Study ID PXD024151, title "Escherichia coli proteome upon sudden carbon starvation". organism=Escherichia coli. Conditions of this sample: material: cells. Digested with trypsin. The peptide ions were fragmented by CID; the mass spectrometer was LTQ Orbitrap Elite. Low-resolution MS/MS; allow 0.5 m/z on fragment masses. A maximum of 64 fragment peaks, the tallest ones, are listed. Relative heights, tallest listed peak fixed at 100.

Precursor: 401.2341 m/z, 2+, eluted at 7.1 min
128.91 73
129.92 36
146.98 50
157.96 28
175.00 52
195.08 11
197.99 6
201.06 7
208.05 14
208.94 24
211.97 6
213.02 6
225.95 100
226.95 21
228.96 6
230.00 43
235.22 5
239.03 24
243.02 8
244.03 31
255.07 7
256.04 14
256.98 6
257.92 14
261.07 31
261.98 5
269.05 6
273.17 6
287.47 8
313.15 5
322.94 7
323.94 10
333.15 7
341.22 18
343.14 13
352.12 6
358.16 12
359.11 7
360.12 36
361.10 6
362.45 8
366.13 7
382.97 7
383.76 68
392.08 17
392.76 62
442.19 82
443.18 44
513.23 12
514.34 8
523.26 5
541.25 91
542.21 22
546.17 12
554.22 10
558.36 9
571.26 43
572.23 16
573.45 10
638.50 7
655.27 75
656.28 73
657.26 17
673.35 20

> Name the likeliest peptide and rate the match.
VRGEVNK (prob. 99%)

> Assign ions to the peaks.
ion	m/z
b5	541.25
b4	442.19
b6	655.27
y1	146.98
y3	360.12
y2	261.07
b2-NH3	239.03
b5 iso1	542.21
prec-H2O 2+	392.08
b2	256.04
y3-NH3	343.14
y5	546.17
a5	513.23
y2-H2O	243.02
y3 iso1	361.10
b5-H2O	523.26
b3	313.15